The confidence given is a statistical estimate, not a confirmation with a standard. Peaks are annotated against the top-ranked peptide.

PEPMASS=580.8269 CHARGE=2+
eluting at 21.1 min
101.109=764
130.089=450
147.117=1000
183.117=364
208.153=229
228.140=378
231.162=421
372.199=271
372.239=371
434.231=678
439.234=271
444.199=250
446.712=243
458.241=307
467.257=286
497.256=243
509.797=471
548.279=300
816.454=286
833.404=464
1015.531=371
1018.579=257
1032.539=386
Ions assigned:
147.117,y1 +K
434.231,y4 +DAT
548.279,y5 +N
1032.539,y11
372.239,b4
130.089,y1-NH3
1015.531,y11-NH3
183.117,b2-NH3
101.109,a1
228.140,IN internal
Top hit: KAATGAINDATK
Probability: 90%
Other contenders: none found
Mods: none
Molecular formula: C48H85N15O18
Bond coverage: 5 of 11

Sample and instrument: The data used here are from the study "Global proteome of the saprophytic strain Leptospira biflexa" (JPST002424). Experimental condition: organism: Leptospira biflexa; strain: serovar Patoc strain Patoc 1 (Paris); fraction: gel section 9. Proteins were proteolysed with trypsin. Acquisition instrument: Q Exactive.